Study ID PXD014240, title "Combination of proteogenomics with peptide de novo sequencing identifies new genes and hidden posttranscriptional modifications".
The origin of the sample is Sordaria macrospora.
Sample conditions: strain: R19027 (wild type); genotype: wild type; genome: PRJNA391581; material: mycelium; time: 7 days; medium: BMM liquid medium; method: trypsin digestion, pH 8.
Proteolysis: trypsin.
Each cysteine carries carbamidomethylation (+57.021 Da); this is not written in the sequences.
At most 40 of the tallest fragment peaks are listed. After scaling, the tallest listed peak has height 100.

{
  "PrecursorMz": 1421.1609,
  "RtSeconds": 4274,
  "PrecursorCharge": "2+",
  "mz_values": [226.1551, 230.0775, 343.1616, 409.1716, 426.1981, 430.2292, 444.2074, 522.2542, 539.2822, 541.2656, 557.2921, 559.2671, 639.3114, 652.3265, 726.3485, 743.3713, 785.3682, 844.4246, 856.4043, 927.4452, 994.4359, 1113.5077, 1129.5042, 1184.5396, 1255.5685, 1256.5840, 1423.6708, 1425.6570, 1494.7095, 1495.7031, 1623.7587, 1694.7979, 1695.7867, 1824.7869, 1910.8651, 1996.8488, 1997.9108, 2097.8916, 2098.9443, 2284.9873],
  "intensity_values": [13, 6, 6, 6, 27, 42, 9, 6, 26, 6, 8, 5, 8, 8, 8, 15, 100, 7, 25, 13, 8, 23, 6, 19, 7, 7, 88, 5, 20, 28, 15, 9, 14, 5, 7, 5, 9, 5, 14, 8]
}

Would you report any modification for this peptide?
No modification to report.

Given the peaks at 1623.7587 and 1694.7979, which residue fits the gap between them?
The interval measures 71.0392 and matches alanine (A), residue mass 71.0371.

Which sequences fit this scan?
1. DNLTLWTSSEAEAPAAAGEAAPEEPKAD: 0.99

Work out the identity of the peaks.
internal PK	226.1551
b2	230.0775
b3	343.1616
b4-18	426.1981
y4	430.2292
b4	444.2074
b5-18	539.2822
y5-18	541.2656
b5	557.2921
y5	559.2671
internal PEEPKA	652.3265
b6-17	726.3485
b6	743.3713
y7	785.3682
b7	844.4246
y8	856.4043
y9	927.4452
y11	1113.5077
b10-18	1129.5042
y12	1184.5396
y13	1255.5685
y15	1423.6708
y16	1494.7095
y16 iso1	1495.7031
y17	1623.7587
y18	1694.7979
y18 iso1	1695.7867
y20	1910.8651
y21	1997.9108
y22	2098.9443

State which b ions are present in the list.
b2, b3, b4, b5, b6 and b7.

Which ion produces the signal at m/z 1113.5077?
The ion y11 accounts for m/z 1113.5077: the last 11 residues (GEAAPEEPKAD), charge 1+.